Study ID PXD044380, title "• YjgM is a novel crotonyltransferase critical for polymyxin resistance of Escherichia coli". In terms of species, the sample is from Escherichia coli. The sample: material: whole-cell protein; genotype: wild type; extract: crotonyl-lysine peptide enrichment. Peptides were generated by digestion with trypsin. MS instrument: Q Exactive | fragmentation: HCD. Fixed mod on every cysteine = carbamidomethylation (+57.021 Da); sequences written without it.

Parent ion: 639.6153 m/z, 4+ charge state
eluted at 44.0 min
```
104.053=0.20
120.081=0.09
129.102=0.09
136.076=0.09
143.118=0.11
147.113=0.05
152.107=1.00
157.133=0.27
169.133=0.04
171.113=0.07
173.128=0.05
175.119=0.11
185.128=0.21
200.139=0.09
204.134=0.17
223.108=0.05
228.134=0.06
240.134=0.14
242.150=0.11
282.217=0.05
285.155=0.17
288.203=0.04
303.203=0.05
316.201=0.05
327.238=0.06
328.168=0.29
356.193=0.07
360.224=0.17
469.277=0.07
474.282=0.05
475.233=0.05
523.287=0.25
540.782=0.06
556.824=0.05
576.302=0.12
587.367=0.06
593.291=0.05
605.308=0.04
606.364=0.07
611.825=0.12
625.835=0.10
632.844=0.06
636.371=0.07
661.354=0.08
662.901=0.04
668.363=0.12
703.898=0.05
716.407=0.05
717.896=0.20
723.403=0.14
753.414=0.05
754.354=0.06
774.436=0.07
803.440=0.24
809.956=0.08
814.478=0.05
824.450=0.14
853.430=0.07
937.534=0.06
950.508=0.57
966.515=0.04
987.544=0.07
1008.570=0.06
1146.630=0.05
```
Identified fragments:
mz,ion
147.113,y1
204.134,y2
303.203,y3
152.107,y3++
360.224,y4
523.287,y5
636.371,y6
723.403,y7
824.450,y8
937.534,y9
1008.570,y10
987.544,y18++
185.128,b2
242.150,b3
469.277,b5
632.844,b11++
668.363,b12++
717.896,b13++
774.436,b14++
809.956,b15++
129.102,y1-H2O
157.133,a2
143.118,GI-CO internal
171.113,GI internal
200.139,IN-CO internal
228.134,IN internal
285.155,GIN internal
356.193,AGIN internal
136.076,immonium Y
Interpretation: IAGINIPDHK[Crotonyl]HAVIALTSIYGVGK [0.99]
PTMs: crotonylation on K10
Molecular formula: C118H191N31O32
Monoisotopic mass: 2554.4271 Da
Intensity explained: 56%
Backbone bonds with an ion: 17 of 23
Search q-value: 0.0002
From protein: Small ribosomal subunit protein uS13 (rpsM, P0A7T1)
Measured neutral mass: 2554.432 Da
Residues the ladder does not order: I1-A2, I4-N5, P7-H11